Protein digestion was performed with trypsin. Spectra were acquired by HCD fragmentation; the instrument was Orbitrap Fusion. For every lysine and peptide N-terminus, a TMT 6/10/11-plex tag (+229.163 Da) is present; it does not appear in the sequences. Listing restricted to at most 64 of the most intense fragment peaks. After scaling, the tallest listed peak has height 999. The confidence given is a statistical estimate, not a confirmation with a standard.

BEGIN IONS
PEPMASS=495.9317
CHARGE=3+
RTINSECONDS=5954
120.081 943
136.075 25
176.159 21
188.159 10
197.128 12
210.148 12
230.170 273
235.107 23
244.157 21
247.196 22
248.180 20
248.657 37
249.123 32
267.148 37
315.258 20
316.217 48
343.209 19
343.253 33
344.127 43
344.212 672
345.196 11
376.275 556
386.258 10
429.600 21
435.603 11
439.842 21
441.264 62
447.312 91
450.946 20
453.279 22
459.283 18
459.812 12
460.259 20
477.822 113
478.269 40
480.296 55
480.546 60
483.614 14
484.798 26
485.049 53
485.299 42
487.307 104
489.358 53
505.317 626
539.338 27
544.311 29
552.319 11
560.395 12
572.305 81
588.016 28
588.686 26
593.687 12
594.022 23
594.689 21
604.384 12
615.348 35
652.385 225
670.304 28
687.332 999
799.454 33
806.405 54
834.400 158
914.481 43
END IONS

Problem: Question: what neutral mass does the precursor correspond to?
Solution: Mass (neutral) 1484.773 Da, computed as (m/z − 1.00728) × 3.

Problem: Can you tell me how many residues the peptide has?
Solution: 8 amino acid residues.

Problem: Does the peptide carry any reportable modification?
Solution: No reportable modification.

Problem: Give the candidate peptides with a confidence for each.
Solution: {"NPMDFFEK": 0.99}

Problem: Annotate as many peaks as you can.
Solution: [(120.081, "imm(F)"), (230.170, "tag ion"), (244.157, "y2-H2O^2+"), (316.217, "a1"), (344.127, "int. PMD"), (344.212, "b1"), (376.275, "y1"), (441.264, "b2"), (487.307, "y2-H2O"), (505.317, "y2"), (544.311, "a3"), (572.305, "b3"), (652.385, "y3"), (670.304, "b4-NH3"), (687.332, "b4"), (799.454, "y4"), (806.405, "a5"), (834.400, "b5"), (914.481, "y5")]

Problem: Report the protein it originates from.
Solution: DnaJ-like-2, isoform A (Droj2, Q9VFV9), residues 84 to 91.

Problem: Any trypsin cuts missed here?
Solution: Zero missed sites.

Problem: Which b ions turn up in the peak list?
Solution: b1, b2, b3, b4 and b5.

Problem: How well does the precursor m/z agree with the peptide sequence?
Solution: The error is -0.4 ppm relative to the theoretical m/z of 495.9319.